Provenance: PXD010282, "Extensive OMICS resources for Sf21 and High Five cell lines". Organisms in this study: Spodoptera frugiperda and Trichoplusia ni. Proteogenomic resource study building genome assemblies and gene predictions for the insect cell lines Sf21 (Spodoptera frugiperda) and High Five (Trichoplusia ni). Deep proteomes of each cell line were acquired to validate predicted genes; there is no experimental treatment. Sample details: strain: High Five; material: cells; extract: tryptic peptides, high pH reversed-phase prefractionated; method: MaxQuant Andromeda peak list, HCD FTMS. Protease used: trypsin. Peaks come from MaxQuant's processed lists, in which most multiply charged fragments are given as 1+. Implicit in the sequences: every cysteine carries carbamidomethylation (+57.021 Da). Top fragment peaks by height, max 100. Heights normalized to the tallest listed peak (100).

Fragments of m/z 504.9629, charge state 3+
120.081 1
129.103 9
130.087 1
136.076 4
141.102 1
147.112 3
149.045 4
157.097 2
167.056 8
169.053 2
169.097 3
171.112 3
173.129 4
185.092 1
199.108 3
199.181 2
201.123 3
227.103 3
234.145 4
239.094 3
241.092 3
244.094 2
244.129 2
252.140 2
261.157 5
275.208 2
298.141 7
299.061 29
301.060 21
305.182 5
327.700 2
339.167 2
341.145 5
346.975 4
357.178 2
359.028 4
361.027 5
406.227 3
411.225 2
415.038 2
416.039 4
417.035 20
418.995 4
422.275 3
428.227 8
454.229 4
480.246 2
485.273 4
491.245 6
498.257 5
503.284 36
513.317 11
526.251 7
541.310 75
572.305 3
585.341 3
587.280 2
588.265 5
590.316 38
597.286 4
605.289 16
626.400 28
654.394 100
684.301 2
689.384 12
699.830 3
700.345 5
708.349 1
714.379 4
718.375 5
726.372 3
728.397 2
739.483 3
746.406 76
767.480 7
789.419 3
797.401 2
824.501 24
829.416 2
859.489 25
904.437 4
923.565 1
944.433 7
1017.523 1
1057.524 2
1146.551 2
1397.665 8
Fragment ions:
m/z 147.112: y(1) +K
m/z 234.145: y(2) +S
m/z 305.182: y(3) +A
m/z 406.227: y(4) +T
m/z 503.284: y(5) +P
m/z 590.316: y(6) +S
m/z 689.384: y(7) +V
m/z 746.406: y(8) +G
m/z 859.489: y(9) +L
m/z 428.227: b(4)
m/z 541.310: b(5) +L
m/z 654.394: b(6) +I
m/z 327.700: b(6)(2+)
m/z 767.480: b(7) +L
m/z 824.501: b(8) +G
m/z 923.565: b(9) +V
m/z 129.103: y(1)-H2O
m/z 130.087: y(1)-NH3
m/z 485.273: y(5)-H2O
m/z 572.305: y(6)-H2O
m/z 728.397: y(8)-H2O
m/z 513.317: a(5)
m/z 626.400: a(6)
m/z 739.483: a(7)
m/z 157.097: int(GV)
m/z 171.112: int(LG)
m/z 185.092: int(SP)
m/z 199.108: int(PT)
m/z 244.129: int(GVS)
m/z 357.178: int(SPTA)
Suggested sequence: REAALILGVSPTASK (prob. 99%)
Molecular formula: C66H117N19O21
Monoisotopic mass: 1511.8671 Da
Matched intensity: 64%
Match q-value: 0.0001
Organism: Trichoplusia ni
Precursor neutral mass: 1511.867 Da
Order not fixed by the main ion series: R1-A4